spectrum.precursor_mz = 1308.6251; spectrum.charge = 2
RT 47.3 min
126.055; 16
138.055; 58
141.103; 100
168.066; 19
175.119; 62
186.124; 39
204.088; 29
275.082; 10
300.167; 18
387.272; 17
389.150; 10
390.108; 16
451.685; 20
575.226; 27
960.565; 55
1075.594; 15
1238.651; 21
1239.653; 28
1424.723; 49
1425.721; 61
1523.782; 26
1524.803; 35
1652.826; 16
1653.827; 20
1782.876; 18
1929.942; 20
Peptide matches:
* [Carbamidomethyl]-KNC[Carbamidomethyl]DLFEEVGEYDFQNALIVR - 75%
* K[Carbamidomethyl]NC[Carbamidomethyl]DLFEEVGEYDFQNALIVR - 15%
Same sequence; the site is what is uncertain.
Protein match: Albumin (ALB, P35747)
Peak annotations under the best match:
126.055; 16 "?"
138.055; 58 "?"
141.103; 100 "?"
168.066; 19 "?"
175.119; 62 "y1"
186.124; 39 "b1"
204.088; 29 "?"
275.082; 10 "internal NC[Carbamidomethyl]"
300.167; 18 "b2"
387.272; 17 "y3"
389.150; 10 "internal C[Carbamidomethyl]DL"
390.108; 16 "internal NC[Carbamidomethyl]D"
451.685; 20 "?"
575.226; 27 "b4"
960.565; 55 "y8"
1075.594; 15 "y9"
1238.651; 21 "y10"
1239.653; 28 "y10 iso1"
1424.723; 49 "y12"
1425.721; 61 "y12 iso1"
1523.782; 26 "y13"
1524.803; 35 "?"
1652.826; 16 "y14"
1653.827; 20 "y14 iso1"
1782.876; 18 "?"
1929.942; 20 "?"

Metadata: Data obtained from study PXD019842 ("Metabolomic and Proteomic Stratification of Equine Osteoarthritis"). Material from Equus caballus was analysed. The sample: material: synovial fluid; extract: native (no depletion). The digesting enzyme was trypsin. Tandem mass spectra were obtained on Q Exactive.